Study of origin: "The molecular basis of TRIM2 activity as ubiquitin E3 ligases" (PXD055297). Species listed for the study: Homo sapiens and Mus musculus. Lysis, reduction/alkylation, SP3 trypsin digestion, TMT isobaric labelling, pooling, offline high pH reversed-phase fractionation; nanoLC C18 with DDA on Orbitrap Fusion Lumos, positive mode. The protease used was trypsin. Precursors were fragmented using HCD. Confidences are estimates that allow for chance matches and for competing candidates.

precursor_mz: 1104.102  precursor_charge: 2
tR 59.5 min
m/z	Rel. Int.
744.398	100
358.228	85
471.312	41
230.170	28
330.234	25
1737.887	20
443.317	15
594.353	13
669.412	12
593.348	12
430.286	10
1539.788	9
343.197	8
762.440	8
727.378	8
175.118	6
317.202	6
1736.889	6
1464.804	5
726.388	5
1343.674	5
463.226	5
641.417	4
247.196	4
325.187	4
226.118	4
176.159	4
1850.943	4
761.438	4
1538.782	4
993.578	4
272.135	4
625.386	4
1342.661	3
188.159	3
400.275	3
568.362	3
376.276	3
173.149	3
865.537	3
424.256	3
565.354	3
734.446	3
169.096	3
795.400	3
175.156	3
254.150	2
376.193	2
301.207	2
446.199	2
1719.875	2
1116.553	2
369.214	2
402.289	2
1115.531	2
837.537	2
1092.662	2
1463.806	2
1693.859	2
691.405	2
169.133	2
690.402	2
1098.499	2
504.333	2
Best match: (+229.16)-QLPTPVGAVQQDPALSSNR (99%)
Intensity explained: 72%
Backbone bonds with an ion: 11 of 18
Residues the ladder does not order: P5-V6, G7-A8, Q10-D12, P13-L15, S17-N18
Peak identities: 169.096 is int. PA; 175.118 is y(1); 230.170 is tag ion; 254.150 is int. PVG; 272.135 is y(2)-NH3; 325.187 is int. PVGA; 330.234 is a(1); 358.228 is b(1); 369.214 is int. PALS; 376.193 is y(3); 424.256 is int. PVGAV; 443.317 is a(2); 446.199 is y(4)-NH3; 463.226 is y(4); 471.312 is b(2); 568.362 is b(3); 641.417 is a(4); 669.412 is b(4); 726.388 is y(7)-H2O; 727.378 is y(7)-NH3; 744.398 is y(7); 837.537 is a(6); 865.537 is b(6); 993.578 is b(8); 1092.662 is b(9); 1098.499 is y(10)-NH3; 1115.531 is y(10); 1342.661 is y(13); 1343.674 is y(13)+i; 1463.806 is b(12); 1538.782 is y(15); 1719.875 is y(17)-NH3; 1736.889 is y(17)